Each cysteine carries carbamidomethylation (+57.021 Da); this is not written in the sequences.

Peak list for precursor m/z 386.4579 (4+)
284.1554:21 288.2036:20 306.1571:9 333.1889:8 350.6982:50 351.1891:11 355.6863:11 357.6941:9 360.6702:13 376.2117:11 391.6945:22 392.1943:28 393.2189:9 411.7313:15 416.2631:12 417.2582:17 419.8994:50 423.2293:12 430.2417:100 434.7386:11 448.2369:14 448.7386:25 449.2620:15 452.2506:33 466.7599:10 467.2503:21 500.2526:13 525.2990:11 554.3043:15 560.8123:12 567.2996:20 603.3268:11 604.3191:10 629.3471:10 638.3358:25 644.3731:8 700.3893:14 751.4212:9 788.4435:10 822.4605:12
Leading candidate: STPHAVQALAHPASR
Probability correct: 99%
Theoretical neutral mass: 1541.8063 Da | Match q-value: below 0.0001 | Source protein: Non-haem dioxygenase N-terminal domain-containing protein (MXAN_7307, Q1CW03) | Residues: 388-402 | Taxon: Myxococcus xanthus | Observed mass: 1541.802 Da | Stretches of unproven order: S1-T2, V6-Q7, A13-R15
Peak annotations:
284.1554 21 y5++
288.2036 20 n/a
306.1571 9 internal-PHA
333.1889 8 y3
350.6982 50 n/a
351.1891 11 n/a
355.6863 11 n/a
357.6941 9 n/a
360.6702 13 n/a
376.2117 11 y7++
391.6945 22 n/a
392.1943 28 n/a
393.2189 9 n/a
411.7313 15 y8++
416.2631 12 n/a
417.2582 17 n/a
419.8994 50 y12+++
423.2293 12 n/a
430.2417 100 y4
434.7386 11 n/a
448.2369 14 n/a
448.7386 25 n/a
449.2620 15 n/a
452.2506 33 y13+++
466.7599 10 y9-H2O++
467.2503 21 y9-NH3++
500.2526 13 n/a
525.2990 11 y10++
554.3043 15 n/a
560.8123 12 y11++
567.2996 20 y5
603.3268 11 n/a
604.3191 10 internal-PHAVQA
629.3471 10 y12++
638.3358 25 y6
644.3731 8 n/a
700.3893 14 n/a
751.4212 9 y7
788.4435 10 n/a
822.4605 12 y8

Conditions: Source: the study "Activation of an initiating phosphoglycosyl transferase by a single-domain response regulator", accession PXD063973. Species: Myxococcus xanthus DK 1622. Sample conditions: strain: DK1622 background; material: cells. Enzymatic digestion was performed using trypsin. Note that the data were acquired on Orbitrap Exploris 480 with HCD fragmentation.